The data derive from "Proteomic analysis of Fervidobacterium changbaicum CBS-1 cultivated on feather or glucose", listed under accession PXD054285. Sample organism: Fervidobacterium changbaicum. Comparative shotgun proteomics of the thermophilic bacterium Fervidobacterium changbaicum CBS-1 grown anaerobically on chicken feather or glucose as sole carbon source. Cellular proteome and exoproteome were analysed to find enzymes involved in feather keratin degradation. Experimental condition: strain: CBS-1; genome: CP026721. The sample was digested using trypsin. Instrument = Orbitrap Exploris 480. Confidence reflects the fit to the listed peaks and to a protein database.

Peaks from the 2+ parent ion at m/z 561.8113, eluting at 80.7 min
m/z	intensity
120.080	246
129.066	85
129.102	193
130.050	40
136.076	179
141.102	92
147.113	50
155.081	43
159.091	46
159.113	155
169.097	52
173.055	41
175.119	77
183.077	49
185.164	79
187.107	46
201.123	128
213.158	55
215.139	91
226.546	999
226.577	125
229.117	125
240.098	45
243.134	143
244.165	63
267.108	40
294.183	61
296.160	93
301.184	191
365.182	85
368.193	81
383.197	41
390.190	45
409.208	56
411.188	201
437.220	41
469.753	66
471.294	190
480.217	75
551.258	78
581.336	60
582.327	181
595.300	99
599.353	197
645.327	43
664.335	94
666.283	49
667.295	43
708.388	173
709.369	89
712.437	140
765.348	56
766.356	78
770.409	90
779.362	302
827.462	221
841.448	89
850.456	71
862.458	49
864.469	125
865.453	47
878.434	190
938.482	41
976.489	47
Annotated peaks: 129.102 y1-H2O; 147.113 y1; 155.081 a2; 183.077 b2; 244.165 y2; 296.160 b3; 301.184 y3; 411.188 b4; 471.294 y5; 582.327 y6-NH3; 599.353 y6; 712.437 y7; 827.462 y8
Top candidate: (pyro)-QALDIQGLGPK (near certain)
Observed mass: 1121.608 Da